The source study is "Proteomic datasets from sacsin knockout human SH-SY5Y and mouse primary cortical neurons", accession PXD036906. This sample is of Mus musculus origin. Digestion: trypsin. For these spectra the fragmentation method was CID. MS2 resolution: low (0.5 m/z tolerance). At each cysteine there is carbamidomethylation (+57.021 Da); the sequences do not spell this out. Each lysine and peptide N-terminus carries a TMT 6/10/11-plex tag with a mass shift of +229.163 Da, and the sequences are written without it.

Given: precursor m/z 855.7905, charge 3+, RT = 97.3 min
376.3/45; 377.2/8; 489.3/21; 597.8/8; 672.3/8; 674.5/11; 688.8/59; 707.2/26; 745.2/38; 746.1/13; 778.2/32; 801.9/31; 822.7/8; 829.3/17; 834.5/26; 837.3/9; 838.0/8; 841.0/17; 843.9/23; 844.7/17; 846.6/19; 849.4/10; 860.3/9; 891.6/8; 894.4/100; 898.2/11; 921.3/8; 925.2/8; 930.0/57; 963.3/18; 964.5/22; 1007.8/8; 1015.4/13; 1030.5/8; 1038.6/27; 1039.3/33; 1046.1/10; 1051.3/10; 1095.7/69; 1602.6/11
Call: TIQQCCENILLNAAW[+31.9898]LK [low]
Observed mass: 2564.350 Da
Fragment annotation:
376.3/45 y1; 377.2/8 y1 M+1; 489.3/21 y2; 597.8/8 ?; 672.3/8 a4; 674.5/11 ?; 688.8/59 b9 2+; 707.2/26 y3; 745.2/38 b10 2+; 746.1/13 ?; 778.2/32 y4; 801.9/31 b11 2+; 822.7/8 ?; 829.3/17 ?; 834.5/26 ?; 837.3/9 ?; 838.0/8 ?; 841.0/17 ?; 843.9/23 ?; 844.7/17 ?; 846.6/19 ?; 849.4/10 y5; 860.3/9 b5; 891.6/8 ?; 894.4/100 b13 2+; 898.2/11 ?; 921.3/8 ?; 925.2/8 ?; 930.0/57 b14 2+; 963.3/18 y6; 964.5/22 ?; 1007.8/8 ?; 1015.4/13 ?; 1030.5/8 ?; 1038.6/27 ?; 1039.3/33 b15 2+; 1046.1/10 ?; 1051.3/10 ?; 1095.7/69 b16 2+; 1602.6/11 b11